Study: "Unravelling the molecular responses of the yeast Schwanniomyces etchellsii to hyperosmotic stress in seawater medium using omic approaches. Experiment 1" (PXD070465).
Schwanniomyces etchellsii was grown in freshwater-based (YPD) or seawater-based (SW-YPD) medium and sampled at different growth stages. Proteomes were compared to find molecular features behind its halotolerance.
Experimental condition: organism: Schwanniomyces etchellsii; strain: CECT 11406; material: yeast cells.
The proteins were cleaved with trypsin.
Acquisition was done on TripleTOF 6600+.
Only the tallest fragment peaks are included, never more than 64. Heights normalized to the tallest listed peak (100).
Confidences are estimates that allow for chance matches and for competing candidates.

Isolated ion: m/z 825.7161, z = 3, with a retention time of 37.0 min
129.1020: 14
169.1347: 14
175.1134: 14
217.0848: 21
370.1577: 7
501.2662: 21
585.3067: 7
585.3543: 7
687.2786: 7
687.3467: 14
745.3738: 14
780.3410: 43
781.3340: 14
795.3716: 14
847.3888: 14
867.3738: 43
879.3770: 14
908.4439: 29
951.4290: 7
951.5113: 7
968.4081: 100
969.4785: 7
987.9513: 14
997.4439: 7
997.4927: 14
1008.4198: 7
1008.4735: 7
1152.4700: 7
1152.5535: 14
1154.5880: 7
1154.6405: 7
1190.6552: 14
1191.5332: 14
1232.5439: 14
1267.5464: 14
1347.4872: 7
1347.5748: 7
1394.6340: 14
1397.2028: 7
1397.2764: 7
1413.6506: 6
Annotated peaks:
780.3410 → y6
867.3738 → y7
968.4081 → y8
1152.5535 → y10
1267.5464 → y11
987.9513 → y17²⁺
745.3738 → b6
908.4439 → b7
1394.6340 → b12
1191.5332 → b10-NH3
Candidate: C(cam)LLNPFYSVNDAITSPDFDMR
Posterior probability: 90%
Close rivals: n/a
Modifications: carbamidomethylation on C1 | Chemical formula: C109H163N27O35S2 | Error: +0.7 ppm | Bond coverage: 9 of 20 | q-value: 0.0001 | Neutral mass: 2474.126 Da